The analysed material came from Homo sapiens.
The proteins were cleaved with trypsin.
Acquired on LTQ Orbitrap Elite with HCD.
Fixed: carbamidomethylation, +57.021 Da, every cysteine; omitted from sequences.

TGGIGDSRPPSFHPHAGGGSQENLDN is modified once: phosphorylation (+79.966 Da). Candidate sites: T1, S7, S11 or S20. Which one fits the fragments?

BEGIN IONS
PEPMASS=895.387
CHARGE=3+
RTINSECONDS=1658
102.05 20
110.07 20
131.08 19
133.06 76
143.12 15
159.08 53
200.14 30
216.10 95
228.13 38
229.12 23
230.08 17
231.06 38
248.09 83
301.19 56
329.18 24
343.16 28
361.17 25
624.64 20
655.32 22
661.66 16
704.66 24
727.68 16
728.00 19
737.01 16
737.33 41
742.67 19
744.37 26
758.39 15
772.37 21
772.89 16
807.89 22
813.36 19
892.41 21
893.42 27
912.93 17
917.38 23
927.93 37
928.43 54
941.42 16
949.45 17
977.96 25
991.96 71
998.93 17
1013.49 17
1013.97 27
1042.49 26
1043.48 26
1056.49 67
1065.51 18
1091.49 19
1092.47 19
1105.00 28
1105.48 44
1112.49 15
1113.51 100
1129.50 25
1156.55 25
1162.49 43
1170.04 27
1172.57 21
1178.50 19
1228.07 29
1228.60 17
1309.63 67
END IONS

Take b16++ at 807.89, b19++ at 893.42 and b13+ at 1309.63: this evidence fits S20 and not S11. b8+ at 744.37, b19++ at 893.42 and b13+ at 1309.63 will fit S20 but will not fit S7. The modification must be on S20, not on T1, to fit b2+ at 159.08, b3+ at 216.10 and b13+ at 1309.63. TGGIGDSRPPSFHPHAGGGS[Phospho]QENLDN, modified at S20.

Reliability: 99%
Annotation:
- 102.05: imm. E
- 110.07: imm. H
- 131.08: a2+
- 133.06: y1+
- 159.08: b2+
- 200.14: internal-NL-CO
- 216.10: b3+
- 228.13: internal-NL
- 229.12: internal-LD
- 230.08: y2-H2O+
- 231.06: y2-NH3+
- 248.09: y2+
- 301.19: a4+
- 329.18: b4+
- 343.16: y3-H2O+
- 361.17: y3+
- 655.32: b13++
- 744.37: b8+
- 772.37: b15++
- 807.89: b16++
- 893.42: b19++
- 927.93: b20-H3PO4++
- 928.43: b20-H3PO4++ isotope
- 991.96: b21-H3PO4++
- 1043.48: y20-H3PO4++
- 1056.49: b22-H3PO4++
- 1092.47: y20++
- 1105.48: b22++
- 1113.51: b23-H3PO4++
- 1129.50: y22-H3PO4++
- 1162.49: b23++
- 1170.04: b24-H3PO4++
- 1172.57: b12+
- 1178.50: y22++
- 1309.63: b13+